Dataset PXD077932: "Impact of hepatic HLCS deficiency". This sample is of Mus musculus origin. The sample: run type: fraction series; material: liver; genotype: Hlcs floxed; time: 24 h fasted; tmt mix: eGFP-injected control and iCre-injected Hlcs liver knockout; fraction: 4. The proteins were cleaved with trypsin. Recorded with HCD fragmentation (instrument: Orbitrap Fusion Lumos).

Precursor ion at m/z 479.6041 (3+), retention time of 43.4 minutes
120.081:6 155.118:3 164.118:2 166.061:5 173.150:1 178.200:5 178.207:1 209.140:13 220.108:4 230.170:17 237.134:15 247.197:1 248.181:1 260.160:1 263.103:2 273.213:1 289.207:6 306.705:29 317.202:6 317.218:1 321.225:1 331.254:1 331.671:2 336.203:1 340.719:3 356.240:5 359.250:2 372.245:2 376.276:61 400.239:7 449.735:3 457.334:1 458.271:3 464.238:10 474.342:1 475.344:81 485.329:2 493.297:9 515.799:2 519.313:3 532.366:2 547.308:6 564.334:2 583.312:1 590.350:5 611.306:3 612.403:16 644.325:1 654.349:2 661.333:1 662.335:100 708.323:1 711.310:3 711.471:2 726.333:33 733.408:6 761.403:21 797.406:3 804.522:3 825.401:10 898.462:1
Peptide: [TMT6plex]-SM[Oxidation]FDVHVK[TMT6plex] (0.99)
Modifications: a TMT 6/10/11-plex tag on the N-terminus, oxidation on M2 and a TMT 6/10/11-plex tag on K8 | Elemental formula: C59[13C]8H107N13[15N]2O17S | Theoretical neutral mass: 1435.7899 Da | Error: +0.4 ppm | Backbone bonds with an ion: 7 of 7 | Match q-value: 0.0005 | Neutral mass: 1435.790 Da | Specificity: one end was not made by the enzyme | Order not fixed by the main ion series: none
Fragment matches:
| m/z | ion |
|---|---|
| 376.276 | y1 |
| 475.344 | y2 |
| 612.403 | y3 |
| 306.705 | y3^2+ |
| 711.471 | y4 |
| 356.240 | y4^2+ |
| 317.202 | b1 |
| 464.238 | b2 |
| 611.306 | b3 |
| 726.333 | b4 |
| 825.401 | b5 |
| 359.250 | y1-NH3 |
| 457.334 | y2-H2O |
| 400.239 | b2-CH4SO |
| 547.308 | b3-CH4SO |
| 662.335 | b4-CH4SO |
| 708.323 | b4-H2O |
| 761.403 | b5-CH4SO |
| 898.462 | b6-CH4SO |
| 289.207 | a1 |
| 583.312 | a3 |
| 797.406 | a5 |
| 458.271 | prec-CH4SO^3+ |
| 209.140 | internal-VH-CO |
| 237.134 | internal-VH |
| 263.103 | internal-FD |
| 336.203 | internal-VHV |
| 120.081 | F immonium |
| 230.170 | tag ion |